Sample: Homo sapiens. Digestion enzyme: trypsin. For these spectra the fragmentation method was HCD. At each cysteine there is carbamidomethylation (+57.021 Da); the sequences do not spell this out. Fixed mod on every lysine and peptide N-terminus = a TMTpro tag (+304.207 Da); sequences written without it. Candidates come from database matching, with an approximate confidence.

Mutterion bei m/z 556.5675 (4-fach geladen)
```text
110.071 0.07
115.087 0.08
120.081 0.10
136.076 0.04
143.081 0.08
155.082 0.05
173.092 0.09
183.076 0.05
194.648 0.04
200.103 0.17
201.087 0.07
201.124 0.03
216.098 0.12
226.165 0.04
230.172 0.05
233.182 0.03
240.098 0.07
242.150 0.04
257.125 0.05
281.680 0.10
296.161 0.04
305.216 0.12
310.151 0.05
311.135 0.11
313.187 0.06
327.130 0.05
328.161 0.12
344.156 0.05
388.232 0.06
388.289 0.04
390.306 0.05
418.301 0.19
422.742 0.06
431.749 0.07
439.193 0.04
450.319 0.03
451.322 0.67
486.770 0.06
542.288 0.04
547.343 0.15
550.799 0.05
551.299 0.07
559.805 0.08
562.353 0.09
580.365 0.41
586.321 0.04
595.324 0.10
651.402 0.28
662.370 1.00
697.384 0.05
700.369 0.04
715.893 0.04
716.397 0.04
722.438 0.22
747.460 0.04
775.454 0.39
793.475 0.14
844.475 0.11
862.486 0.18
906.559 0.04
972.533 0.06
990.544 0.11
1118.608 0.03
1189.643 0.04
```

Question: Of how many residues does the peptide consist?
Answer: Residues: 15.

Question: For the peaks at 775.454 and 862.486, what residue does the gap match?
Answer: Gap of 87.032 observed, consistent with residue mass 87.032 for serine (S).

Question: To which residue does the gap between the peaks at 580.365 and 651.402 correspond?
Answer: They sit 71.037 apart, and that matches alanine (A) (residue mass 71.037).

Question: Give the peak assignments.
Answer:
- y1, 451.322
- y1 2+, 226.165
- y2, 580.365
- y3, 651.402
- y4, 722.438
- y5, 793.475
- y6, 906.559
- b1, 418.301
- b2, 547.343
- b3, 662.370
- b4, 775.454
- b5, 862.486
- b6, 990.544
- b7, 1118.608
- b8, 1189.643
- y2-H2O, 562.353
- y2-H2O 2+, 281.680
- y5-H2O 2+, 388.232
- y11-NH3 2+, 716.397
- b5-H2O, 844.475
- b6-H2O, 972.533
- a1, 390.306
- a4, 747.460
- internal AA-CO, 115.087
- internal AA, 143.081
- internal AE-CO, 173.092
- internal AE-H2O, 183.076
- internal QA, 200.103
- internal AE, 201.087
- internal LS, 201.124
- internal SQ, 216.098
- internal QL, 242.150
- internal QQ, 257.125
- internal AQL, 313.187
- internal QQA, 328.161
- internal SQQ, 344.156
- whole tag, 305.216

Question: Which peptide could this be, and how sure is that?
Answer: IEDLSQQAQLAAAEK
Confidence: near certain

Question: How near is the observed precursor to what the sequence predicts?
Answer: Compared with the calculated m/z (556.5674), the error amounts to +0.2 ppm.